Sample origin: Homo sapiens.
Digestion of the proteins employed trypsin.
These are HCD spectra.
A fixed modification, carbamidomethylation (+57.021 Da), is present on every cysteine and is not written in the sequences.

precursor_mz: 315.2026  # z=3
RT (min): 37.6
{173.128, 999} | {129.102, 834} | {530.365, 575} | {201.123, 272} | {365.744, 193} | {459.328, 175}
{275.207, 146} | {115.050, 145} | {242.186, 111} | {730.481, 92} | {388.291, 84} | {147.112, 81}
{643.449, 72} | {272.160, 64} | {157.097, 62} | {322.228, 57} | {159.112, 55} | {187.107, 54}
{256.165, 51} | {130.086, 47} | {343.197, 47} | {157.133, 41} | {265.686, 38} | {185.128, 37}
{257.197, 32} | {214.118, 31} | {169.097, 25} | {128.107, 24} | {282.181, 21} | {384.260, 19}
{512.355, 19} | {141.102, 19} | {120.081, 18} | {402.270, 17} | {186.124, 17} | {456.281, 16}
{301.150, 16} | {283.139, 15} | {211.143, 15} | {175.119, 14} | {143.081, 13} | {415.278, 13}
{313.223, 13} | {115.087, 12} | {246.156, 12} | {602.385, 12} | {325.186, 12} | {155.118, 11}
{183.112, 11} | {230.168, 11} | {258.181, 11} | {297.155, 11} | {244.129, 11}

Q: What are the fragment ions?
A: y1 (147.112), y2 (275.207), y3 (388.291), y4 (459.328), y4(2+) (230.168), y5 (530.365), y5(2+) (265.686), y6 (643.449), y6(2+) (322.228), y7 (730.481), y7(2+) (365.744), y8(2+) (415.278), b2 (115.050), b3 (214.118), b4 (301.150), y1-H2O (129.102), y1-NH3 (130.086), y2-H2O (257.197), y2-NH3 (258.181), b4-H2O (283.139), a3 (186.124), internal GVS (244.129), internal LAA (256.165), internal SLA (272.160), internal ALK (313.223), internal SLAA (343.197), internal AALK (384.260)

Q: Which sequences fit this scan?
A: GGVSLAALKK
Match probability: 0.99

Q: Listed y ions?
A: y1, y2, y3, y4, y5, y6, y7 and y8.

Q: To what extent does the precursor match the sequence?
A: Against the calculated m/z of 315.2027, the error is -0.3 ppm.

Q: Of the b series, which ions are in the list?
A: b2, b3 and b4.

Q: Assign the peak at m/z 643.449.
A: What appears at m/z 643.449 is y6, namely the last 6 residues (LAALKK), charge 1+.